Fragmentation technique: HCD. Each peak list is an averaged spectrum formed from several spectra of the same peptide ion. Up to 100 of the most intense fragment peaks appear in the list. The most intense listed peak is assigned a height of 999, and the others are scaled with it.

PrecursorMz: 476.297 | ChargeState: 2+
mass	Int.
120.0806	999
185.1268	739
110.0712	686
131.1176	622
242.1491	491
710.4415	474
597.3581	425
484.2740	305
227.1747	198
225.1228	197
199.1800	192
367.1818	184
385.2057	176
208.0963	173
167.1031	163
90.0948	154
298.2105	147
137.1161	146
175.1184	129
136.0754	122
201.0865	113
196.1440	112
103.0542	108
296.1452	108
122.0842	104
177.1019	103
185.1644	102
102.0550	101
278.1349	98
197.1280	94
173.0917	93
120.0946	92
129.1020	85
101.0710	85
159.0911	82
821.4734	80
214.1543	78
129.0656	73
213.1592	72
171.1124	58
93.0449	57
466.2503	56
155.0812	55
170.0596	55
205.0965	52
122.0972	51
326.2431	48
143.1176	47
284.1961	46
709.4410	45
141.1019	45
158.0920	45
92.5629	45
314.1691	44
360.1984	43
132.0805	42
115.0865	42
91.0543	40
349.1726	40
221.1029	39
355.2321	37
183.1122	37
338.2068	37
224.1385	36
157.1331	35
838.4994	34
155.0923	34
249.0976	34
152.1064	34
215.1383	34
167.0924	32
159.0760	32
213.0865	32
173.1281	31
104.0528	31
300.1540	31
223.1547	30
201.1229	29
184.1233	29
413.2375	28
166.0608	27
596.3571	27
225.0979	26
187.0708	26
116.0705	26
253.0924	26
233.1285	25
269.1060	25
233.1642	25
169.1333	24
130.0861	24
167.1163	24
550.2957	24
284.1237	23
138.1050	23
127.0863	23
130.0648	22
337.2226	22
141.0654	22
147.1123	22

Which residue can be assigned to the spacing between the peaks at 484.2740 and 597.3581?
Measured gap 113.0841 versus residue mass 113.0841: a match to leucine or isoleucine (L/I).

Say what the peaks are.
185.1268 (y1 +R(+10.01)); 314.1691 (y2 +E); 385.2057 (y3 +A); 484.2740 (y4 +V); 597.3581 (y5 +I); 710.4415 (y6 +I); 838.4994 (y7 +Q); 242.1491 (b2 +LQ); 355.2321 (b3 +I); 167.1163 (y1-H2O); 821.4734 (y7-NH3); 224.1385 (b2-H2O); 225.1228 (b2-NH3); 337.2226 (b3-H2O); 338.2068 (b3-NH3); 214.1543 (a2); 284.1961 (internal IVA); 300.1540 (internal VAE); 326.2431 (internal IIV); 413.2375 (internal IVAE); 101.0710 (immonium Q); 102.0550 (immonium E)

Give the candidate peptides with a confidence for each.
LQIIVAER(+10.01)
Reliability: almost certain, 99%

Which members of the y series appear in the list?
y1, y2, y3, y4, y5, y6 and y7.